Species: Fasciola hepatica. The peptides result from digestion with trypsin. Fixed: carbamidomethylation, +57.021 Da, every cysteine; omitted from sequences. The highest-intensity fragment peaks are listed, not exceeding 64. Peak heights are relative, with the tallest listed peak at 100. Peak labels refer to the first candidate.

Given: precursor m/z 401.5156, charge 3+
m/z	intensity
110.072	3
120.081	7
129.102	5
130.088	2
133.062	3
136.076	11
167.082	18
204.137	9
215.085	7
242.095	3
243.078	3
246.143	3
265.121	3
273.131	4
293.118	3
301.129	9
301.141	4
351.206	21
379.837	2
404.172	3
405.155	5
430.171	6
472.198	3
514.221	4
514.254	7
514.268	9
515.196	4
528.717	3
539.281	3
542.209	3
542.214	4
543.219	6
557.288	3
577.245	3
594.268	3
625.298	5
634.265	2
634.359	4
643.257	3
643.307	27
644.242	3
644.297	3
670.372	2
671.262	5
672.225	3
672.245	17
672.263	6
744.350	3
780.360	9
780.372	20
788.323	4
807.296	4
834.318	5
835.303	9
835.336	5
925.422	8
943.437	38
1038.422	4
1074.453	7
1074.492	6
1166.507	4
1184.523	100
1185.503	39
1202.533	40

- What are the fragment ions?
  204.137 is y2, 351.206 is y3, 514.268 is y4, 643.307 is y5, 780.372 is y6, 943.437 is y7, 1074.492 is y8, 528.717 is b8^2, 129.102 is y1-H2O, 130.088 is y1-NH3, 625.298 is y5-H2O, 925.422 is y7-H2O, 242.095 is b2-H2O, 243.078 is b2-NH3, 405.155 is b3-H2O, 542.214 is b4-H2O, 671.262 is b5-H2O, 672.245 is b5-NH3, 834.318 is b6-H2O, 835.303 is b6-NH3, 1038.422 is b8-H2O, 1202.533 is precursor, 430.171 is int YHE, 577.245 is int HEYF, 110.072 is immonium H, 120.081 is immonium F, 136.076 is immonium Y

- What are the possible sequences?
  QMYHEYFGK
Probability correct: 0.99

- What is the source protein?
  Annexin (D915_002889, A0A4E0RFB1), residues 375 to 383.

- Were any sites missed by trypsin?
  The peptide contains none.